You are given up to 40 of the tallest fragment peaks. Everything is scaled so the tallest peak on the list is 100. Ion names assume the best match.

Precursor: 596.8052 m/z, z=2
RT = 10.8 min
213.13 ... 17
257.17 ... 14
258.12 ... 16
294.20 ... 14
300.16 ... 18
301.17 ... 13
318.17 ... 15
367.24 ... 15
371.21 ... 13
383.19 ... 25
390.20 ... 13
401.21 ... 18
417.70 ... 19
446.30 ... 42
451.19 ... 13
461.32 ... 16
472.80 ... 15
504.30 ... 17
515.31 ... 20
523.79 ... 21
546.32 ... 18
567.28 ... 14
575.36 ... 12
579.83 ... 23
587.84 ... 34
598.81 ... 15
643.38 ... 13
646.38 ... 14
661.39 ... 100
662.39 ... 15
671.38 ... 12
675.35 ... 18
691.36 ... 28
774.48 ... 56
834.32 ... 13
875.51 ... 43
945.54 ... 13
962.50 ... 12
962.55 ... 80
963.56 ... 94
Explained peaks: b2-H2O+ 213.13, b3-H2O+ 300.16, b3+ 318.17, b4-H2O+ 401.21, y4+ 446.30, a5+ 504.30, y10++ 546.32, parent-H2O++ 587.84, y6-H2O+ 643.38, y6+ 661.39, y6+ isotope 662.39, y7+ 774.48, y8+ 875.51, y9-NH3+ 945.54, y9+ 962.55
Leading candidate: TESTLSQDALK
Assignment confidence: very strong, 99%
Alternative assignments: none found
Mods: none | Chemical formula: C49H85N13O21 | Precursor mass error: -2.1 ppm | Matched intensity: 51% | Bonds covered: 6 of 10 | Source protein: Kinesin-related protein SMY1 (SMY1, P32364) | Position in protein: 273-283 | Organism: Saccharomyces cerevisiae | Residues the ladder does not order: S6-Q7, D8-K11

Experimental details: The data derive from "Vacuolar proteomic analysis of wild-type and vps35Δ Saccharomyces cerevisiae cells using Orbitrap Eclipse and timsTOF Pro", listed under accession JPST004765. The biological source of the sample is Saccharomyces cerevisiae. Digestion of the proteins employed trypsin. Fragment masses are of low resolution, good to about 0.5 m/z.